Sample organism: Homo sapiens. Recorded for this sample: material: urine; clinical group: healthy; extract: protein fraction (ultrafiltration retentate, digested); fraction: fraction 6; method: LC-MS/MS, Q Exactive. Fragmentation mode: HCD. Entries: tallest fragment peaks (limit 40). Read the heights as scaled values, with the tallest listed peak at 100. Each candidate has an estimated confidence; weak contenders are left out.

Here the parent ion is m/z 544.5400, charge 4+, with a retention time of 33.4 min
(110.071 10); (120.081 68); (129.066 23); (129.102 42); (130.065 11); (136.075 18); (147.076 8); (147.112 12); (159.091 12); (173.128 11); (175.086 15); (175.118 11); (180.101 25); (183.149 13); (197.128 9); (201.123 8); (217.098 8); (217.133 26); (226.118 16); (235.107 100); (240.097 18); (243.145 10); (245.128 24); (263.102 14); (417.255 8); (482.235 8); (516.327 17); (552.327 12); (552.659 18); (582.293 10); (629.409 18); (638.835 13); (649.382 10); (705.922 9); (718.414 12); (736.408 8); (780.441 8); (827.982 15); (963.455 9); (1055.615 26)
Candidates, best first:
- DFEQ[Deamidated]PFINKPDTLLVNRK (85%)
- DFEQPFINKPDTLLVNRK with an M+1 precursor (10%)
Elemental formula: C99H155N25O30 | Precursor mass error: -2.9 ppm | Matched intensity: 60% | Backbone bonds with an ion: 9 of 17 | Species: Homo sapiens | Observed mass: 2174.131 Da | Residues whose order the peaks leave open: D1-F2, E3-Q4, P5-F6, N8-K9, P10-L13, N16-R17
Peaks accounted for, assuming the first: a2 235.107, F immonium 120.081, y1-H2O 129.102, y9 1055.615, int PF-CO 217.133, int PF 245.128, y5 629.409, y14+++ isotope 552.659, y4 516.327, y14++ 827.982, b2 263.102, y14+++ 552.327, y1 147.112, y11++ 649.382, int NK 243.145, y12++ 705.922, y3 417.255